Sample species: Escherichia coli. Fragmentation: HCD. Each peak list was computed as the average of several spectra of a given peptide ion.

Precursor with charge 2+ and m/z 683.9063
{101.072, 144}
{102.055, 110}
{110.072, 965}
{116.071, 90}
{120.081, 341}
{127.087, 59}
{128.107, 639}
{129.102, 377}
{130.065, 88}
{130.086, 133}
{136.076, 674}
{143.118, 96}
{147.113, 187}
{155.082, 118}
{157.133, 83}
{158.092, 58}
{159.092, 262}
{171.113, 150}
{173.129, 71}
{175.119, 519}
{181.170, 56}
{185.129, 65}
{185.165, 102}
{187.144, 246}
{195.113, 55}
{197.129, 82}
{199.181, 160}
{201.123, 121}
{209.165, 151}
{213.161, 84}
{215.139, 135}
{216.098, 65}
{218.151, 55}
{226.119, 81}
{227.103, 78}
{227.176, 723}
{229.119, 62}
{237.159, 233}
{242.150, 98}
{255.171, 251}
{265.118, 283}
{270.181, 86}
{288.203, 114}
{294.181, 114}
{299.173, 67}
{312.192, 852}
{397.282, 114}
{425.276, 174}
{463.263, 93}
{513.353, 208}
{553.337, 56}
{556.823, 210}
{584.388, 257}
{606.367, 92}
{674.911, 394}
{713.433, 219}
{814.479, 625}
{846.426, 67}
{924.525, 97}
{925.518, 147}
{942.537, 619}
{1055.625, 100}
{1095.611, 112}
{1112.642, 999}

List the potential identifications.
[Propionyl]-VVGLQTEAPLKR (confidence 99%)

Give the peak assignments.
m/z 175.12: y1
m/z 513.35: y4
m/z 584.39: y5
m/z 713.43: y6
m/z 814.48: y7
m/z 942.54: y8
m/z 1055.63: y9
m/z 1112.64: y10
m/z 556.82: y10++
m/z 606.37: y11++
m/z 255.17: b2
m/z 312.19: b3
m/z 425.28: b4
m/z 553.34: b5
m/z 158.09: y1-NH3
m/z 924.53: y8-H2O
m/z 925.52: y8-NH3
m/z 463.26: y8-NH3++
m/z 1095.61: y10-NH3
m/z 237.16: b2-H2O
m/z 294.18: b3-H2O
m/z 128.11: a1
m/z 227.18: a2
m/z 397.28: a4
m/z 143.12: int(GL-CO)
m/z 171.11: int(GL)
m/z 242.15: int(LQ)
m/z 270.18: int(VGL)
m/z 299.17: int(GLQ)
m/z 101.07: imm(Q)
m/z 102.06: imm(E)

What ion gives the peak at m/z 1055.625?
The ion y9 accounts for m/z 1055.625: the last 9 residues (LQTEAPLKR), charge 1+.

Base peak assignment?
Ion y10 is the peak at m/z 1112.642: the last 10 residues (GLQTEAPLKR), charge 1+.

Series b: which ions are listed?
b2, b3, b4 and b5.

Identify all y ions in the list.
y1, y4, y5, y6, y7, y8, y9, y10 and y11.